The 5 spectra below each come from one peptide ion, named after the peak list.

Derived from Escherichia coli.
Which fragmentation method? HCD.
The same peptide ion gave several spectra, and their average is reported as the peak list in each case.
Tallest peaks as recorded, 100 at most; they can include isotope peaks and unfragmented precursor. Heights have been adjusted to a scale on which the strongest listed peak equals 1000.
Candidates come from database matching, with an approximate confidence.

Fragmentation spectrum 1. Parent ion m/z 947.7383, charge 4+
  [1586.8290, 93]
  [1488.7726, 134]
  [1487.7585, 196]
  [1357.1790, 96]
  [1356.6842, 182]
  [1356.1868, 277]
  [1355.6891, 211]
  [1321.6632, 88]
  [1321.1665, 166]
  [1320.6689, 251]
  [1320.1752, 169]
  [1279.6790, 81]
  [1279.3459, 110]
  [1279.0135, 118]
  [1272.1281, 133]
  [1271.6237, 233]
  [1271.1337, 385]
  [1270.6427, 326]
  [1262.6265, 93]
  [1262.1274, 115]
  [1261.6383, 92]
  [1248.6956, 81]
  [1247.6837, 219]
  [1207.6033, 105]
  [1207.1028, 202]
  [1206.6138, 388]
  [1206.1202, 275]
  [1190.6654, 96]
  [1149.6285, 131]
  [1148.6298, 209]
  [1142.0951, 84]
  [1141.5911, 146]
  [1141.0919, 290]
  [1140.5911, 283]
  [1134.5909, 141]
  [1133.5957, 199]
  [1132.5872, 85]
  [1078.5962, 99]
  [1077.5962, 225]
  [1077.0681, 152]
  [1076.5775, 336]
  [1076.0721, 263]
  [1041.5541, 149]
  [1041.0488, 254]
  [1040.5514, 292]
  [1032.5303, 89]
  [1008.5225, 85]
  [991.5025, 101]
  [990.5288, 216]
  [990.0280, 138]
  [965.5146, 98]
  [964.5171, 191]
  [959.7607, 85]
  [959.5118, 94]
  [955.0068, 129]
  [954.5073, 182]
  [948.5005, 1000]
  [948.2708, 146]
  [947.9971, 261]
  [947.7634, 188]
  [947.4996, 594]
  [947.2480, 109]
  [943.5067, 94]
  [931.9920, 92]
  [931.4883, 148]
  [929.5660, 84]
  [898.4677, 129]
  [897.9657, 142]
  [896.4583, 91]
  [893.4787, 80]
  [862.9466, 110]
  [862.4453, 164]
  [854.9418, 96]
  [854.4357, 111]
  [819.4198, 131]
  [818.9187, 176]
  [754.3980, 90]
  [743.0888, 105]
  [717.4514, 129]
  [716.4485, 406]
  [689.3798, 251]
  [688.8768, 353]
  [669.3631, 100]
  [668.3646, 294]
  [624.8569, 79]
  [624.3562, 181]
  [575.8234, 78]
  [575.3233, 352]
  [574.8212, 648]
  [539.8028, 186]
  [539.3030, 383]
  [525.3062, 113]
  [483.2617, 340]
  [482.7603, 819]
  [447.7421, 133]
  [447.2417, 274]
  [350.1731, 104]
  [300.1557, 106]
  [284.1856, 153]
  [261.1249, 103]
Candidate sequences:
* IRHNFPQAIAVEMEATAIAHVC[Carbamidomethyl]HN[Deamidated]FNVPFVVVR - 95%
Mods: carbamidomethylation on C22 and deamidation on N24
Calculated monoisotopic mass: 3786.9239 Da
Bonds covered: 15 of 32
Stretches of unproven order: I1-F5, A17-A19, H20-F25, N26-V27, P28-R33
Fragment annotation: 300.1557 int. AVE, 447.2417 b7^2+, 447.7421 b7^2+ 13C, 482.7603 b8^2+, 483.2617 b8^2+ 13C, 539.3030 b9^2+, 539.8028 b9^2+ 13C, 574.8212 b10^2+, 575.3233 b10^2+ 13C, 575.8234 b10^2+ 13C2, 624.3562 b11^2+, 624.8569 b11^2+ 13C, 668.3646 b5, 669.3631 b5 13C, 688.8768 b12^2+, 689.3798 b12^2+ 13C, 716.4485 y6, 717.4514 y6 13C, 754.3980 b13^2+, 818.9187 b14^2+, 819.4198 b14^2+ 13C, 854.4357 b15^2+, 854.9418 b15^2+ 13C, 893.4787 b7, 896.4583 b16-NH3^2+, 929.5660 y8, 931.4883 b17-H2O^2+, 931.9920 b17-H2O^2+ 13C, 964.5171 b8, 965.5146 b8 13C, 990.5288 y17^2+, 1008.5225 y27^3+, 1032.5303 b19^2+, 1077.5962 b9, 1078.5962 b9 13C, 1132.5872 y20-NH3^2+, 1148.6298 b10, 1149.6285 b10 13C

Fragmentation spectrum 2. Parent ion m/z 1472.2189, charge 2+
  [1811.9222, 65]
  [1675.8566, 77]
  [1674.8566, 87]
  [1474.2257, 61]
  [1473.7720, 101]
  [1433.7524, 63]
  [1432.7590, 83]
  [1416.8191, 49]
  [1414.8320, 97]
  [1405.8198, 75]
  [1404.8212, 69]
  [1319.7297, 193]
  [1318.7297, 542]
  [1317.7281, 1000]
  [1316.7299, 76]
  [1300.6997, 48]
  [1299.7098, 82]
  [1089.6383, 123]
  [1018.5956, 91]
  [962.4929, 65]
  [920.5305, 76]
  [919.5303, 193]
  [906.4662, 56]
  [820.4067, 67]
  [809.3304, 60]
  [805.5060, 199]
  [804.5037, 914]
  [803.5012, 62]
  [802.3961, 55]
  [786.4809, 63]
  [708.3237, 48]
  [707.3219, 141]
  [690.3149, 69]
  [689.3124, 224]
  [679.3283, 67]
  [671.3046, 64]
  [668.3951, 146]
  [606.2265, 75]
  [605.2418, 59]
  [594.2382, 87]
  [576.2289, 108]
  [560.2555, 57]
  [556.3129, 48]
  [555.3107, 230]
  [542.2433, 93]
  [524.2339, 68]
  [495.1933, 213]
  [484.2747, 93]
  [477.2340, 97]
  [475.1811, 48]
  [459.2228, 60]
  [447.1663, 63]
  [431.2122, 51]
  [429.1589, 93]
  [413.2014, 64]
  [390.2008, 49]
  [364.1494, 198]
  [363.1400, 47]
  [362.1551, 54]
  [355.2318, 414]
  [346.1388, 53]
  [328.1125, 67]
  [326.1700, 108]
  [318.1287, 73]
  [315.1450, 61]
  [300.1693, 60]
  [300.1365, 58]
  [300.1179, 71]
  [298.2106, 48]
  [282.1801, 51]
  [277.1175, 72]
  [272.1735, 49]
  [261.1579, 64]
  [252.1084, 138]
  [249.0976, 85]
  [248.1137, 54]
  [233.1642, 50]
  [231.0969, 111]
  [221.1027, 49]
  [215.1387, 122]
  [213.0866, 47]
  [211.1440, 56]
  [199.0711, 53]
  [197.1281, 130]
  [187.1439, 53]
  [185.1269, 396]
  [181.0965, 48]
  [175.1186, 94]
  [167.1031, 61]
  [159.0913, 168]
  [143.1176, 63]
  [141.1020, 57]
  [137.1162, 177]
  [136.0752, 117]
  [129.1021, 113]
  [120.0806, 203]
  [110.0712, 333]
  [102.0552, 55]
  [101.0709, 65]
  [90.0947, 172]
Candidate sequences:
* ITESEFLWQHNQDPM[Oxidation]AVDKLAEGIR - 85%
* other - 15%
Mods: oxidation on M15
Calculated monoisotopic mass: 2942.4233 Da
Bonds covered: 7 of 24
Stretches of unproven order: I1-T2, E3-S4, W8-D18, K19-I24
Fragment annotation: 101.0709 imm Q, 102.0552 imm E, 110.0712 imm H, 120.0806 imm F, 159.0913 imm W, 175.1186 y1, 187.1439 a2, 197.1281 b2-H2O, 215.1387 b2, 326.1700 b3-H2O, 413.2014 b4-H2O, 431.2122 b4, 542.2433 b5-H2O, 560.2555 b5, 679.3283 a6, 689.3124 b6-H2O, 690.3149 b6-H2O 13C, 707.3219 b6, 708.3237 b6 13C, 786.4809 y7, 802.3961 b7-H2O, 820.4067 b7

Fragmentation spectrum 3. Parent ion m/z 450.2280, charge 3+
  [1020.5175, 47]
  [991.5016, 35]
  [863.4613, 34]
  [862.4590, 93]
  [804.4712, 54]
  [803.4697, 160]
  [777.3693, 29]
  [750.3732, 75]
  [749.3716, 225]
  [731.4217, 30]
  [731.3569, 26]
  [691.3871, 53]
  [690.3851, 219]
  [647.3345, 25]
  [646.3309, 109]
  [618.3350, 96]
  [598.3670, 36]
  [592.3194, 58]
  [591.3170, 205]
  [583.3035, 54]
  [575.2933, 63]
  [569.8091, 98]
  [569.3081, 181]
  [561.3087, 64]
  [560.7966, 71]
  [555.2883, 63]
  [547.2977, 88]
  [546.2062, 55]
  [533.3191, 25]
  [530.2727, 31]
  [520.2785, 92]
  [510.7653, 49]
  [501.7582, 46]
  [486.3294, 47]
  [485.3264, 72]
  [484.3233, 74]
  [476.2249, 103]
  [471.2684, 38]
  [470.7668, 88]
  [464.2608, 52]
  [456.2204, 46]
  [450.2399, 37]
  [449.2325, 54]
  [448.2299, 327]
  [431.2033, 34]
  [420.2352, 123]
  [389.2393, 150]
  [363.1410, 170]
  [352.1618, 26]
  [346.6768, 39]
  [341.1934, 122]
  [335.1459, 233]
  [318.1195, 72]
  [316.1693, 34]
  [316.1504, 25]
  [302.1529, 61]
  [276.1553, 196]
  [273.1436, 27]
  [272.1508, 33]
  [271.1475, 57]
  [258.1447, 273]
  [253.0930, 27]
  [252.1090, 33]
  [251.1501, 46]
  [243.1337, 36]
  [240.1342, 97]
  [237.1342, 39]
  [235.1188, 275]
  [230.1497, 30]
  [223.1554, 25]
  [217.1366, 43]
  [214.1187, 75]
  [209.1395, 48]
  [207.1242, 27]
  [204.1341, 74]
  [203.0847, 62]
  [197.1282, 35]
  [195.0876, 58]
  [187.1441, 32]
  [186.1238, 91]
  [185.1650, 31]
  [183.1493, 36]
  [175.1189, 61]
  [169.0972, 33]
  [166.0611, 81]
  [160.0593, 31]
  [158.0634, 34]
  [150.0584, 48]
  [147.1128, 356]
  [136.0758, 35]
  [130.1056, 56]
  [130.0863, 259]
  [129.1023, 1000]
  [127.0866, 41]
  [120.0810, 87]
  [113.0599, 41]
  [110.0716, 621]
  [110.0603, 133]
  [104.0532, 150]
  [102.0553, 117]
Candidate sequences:
* IT[Phospho]NHLVAMIEK - 99%
Mods: phosphorylation on T2
Calculated monoisotopic mass: 1347.6622 Da
Bonds covered: 8 of 10
Stretches of unproven order: I1-N3
Fragment annotation: 102.0553 imm E, 104.0532 imm M, 110.0716 imm H, 129.1023 y1-H2O, 130.0863 y1-NH3, 130.1056 y1-H2O 13C, 147.1128 y1, 197.1282 b2-H3PO4, 203.0847 int. AM, 223.1554 int. HL-CO, 243.1337 int. IE, 251.1501 int. HL, 252.1090 int. NH, 258.1447 y2-H2O, 276.1553 y2, 302.1529 int. VAM, 316.1693 int. AMI, 389.2393 y3, 448.2299 b4-H3PO4, 449.2325 b4-H3PO4 13C, 464.2608 int. NHLV, 470.7668 y8^2+, 471.2684 y8^2+ 13C, 520.2785 y4, 546.2062 b4, 561.3087 b5-H3PO4, 569.3081 y10-H3PO4^2+, 569.8091 y10-H3PO4^2+ 13C, 591.3170 y5, 592.3194 y5 13C, 690.3851 y6, 691.3871 y6 13C, 731.4217 b7-H3PO4, 803.4697 y7, 804.4712 y7 13C, 862.4590 b8-H3PO4, 863.4613 b8-H3PO4 13C

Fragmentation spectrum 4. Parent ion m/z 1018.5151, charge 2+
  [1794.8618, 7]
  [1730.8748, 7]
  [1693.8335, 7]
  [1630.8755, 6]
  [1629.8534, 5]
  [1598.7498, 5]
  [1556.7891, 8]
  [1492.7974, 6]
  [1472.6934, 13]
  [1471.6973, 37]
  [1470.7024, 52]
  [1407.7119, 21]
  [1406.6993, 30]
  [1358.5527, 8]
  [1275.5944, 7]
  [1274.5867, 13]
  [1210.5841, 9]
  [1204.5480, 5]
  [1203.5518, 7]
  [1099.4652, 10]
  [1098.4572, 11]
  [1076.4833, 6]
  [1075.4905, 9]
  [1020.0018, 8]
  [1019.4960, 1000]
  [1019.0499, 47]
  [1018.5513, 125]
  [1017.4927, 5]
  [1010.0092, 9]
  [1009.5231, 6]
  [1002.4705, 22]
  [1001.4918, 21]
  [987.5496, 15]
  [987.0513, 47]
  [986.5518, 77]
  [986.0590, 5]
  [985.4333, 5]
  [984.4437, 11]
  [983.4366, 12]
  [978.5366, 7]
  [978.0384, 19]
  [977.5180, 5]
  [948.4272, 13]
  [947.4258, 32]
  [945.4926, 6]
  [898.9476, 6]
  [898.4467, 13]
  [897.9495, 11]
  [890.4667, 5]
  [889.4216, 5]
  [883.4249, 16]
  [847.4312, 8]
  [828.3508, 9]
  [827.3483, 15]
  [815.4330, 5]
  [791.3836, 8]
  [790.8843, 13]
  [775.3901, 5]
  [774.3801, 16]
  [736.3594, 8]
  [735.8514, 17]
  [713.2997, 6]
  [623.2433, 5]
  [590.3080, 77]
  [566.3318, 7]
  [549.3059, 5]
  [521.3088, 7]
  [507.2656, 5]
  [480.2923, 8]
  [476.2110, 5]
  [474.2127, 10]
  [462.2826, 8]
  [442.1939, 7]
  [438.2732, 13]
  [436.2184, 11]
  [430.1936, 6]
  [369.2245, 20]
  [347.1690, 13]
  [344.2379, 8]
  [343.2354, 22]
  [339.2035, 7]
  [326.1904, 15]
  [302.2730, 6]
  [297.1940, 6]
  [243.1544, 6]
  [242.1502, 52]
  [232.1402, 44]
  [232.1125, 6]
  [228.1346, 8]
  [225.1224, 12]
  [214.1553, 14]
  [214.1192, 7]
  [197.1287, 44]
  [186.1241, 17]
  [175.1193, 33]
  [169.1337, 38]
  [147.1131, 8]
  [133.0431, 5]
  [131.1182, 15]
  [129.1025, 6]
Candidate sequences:
* IQPVQPVAQQPVQM[Oxidation]EN[Deamidated]GR - 99%
Mods: oxidation on M14 and deamidation on N16
Calculated monoisotopic mass: 2035.0157 Da
Bonds covered: 13 of 17
Stretches of unproven order: I1-Q2, P6-V7, P11-Q13
Fragment annotation: 175.1193 y1, 214.1553 a2, 225.1224 b2-NH3, 232.1402 y2, 242.1502 b2, 243.1544 b2 13C, 339.2035 b3, 347.1690 y3, 438.2732 b4, 476.2110 y4, 521.3088 int. PVQPV, 549.3059 b5-NH3, 566.3318 b5, 623.2433 y5, 735.8514 y13^2+, 736.3594 y13^2+ 13C, 790.8843 y14-H2O^2+, 791.3836 y14-H2O^2+ 13C, 883.4249 y8-CH4SO, 889.4216 y16-NH3^2+, 897.9495 y16^2+, 898.4467 y16^2+ 13C, 898.9476 y16^2+ 13C2, 947.4258 y8, 948.4272 y8 13C, 1009.5231 precursor-H2O^2+, 1010.0092 precursor-NH3^2+, 1075.4905 y9, 1076.4833 y9 13C, 1203.5518 y10, 1204.5480 y10 13C, 1210.5841 y11-CH4SO, 1274.5867 y11, 1275.5944 y11 13C, 1406.6993 y13-CH4SO, 1407.7119 y13-CH4SO 13C, 1470.7024 y13, 1471.6973 y13 13C, 1472.6934 y13 13C2, 1598.7498 y14, 1730.8748 y16-CH4SO, 1794.8618 y16

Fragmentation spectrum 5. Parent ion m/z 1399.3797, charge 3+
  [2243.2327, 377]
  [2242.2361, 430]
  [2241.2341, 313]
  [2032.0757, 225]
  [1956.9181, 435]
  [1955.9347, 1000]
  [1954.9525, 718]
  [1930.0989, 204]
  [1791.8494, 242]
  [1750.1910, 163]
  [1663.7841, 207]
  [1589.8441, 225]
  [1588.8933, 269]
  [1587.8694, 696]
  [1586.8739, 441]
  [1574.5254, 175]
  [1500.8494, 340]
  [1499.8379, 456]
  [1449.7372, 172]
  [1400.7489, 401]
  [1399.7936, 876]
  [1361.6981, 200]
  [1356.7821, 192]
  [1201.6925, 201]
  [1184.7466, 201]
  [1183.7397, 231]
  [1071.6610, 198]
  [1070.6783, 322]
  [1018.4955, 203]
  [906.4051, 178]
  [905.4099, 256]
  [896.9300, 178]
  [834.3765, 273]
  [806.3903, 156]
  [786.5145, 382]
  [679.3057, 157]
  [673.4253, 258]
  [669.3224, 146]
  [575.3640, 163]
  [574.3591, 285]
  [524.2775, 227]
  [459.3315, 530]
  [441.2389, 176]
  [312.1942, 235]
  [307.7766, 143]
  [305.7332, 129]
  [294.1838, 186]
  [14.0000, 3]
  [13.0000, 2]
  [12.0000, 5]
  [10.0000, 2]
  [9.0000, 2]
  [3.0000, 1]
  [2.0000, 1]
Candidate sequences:
* ISEETHHALTELSTN[Deamidated]AGYPITETLSGSGDLGQVLVDAIKK - 90%
Mods: deamidation on N15
Calculated monoisotopic mass: 4195.1172 Da
Bonds covered: 16 of 39
Stretches of unproven order: I1-H7, T10-L12, S13-G17, P19-T21, E22-L24, G26-G28, G31-V33, A37-K40
Fragment annotation: 294.1838 int. PIT-H2O, 312.1942 int. PIT, 441.2389 int. PITE, 459.3315 y4, 574.3591 y5, 575.3640 y5 13C, 673.4253 y6, 679.3057 b6-H2O, 786.5145 y7, 806.3903 a7, 834.3765 b7, 896.9300 b17^2+, 905.4099 b8, 906.4051 b8 13C, 1018.4955 b9, 1070.6783 y10, 1183.7397 y11, 1184.7466 y11 13C, 1361.6981 b12, 1449.7372 b28^2+, 1499.8379 y15, 1500.8494 y15 13C, 1586.8739 y16, 1587.8694 y16 13C, 1588.8933 y16 13C2, 1589.8441 y31^2+, 1930.0989 y19, 1955.9347 b18, 1956.9181 b18 13C, 2241.2341 y22, 2242.2361 y22 13C, 2243.2327 y22 13C2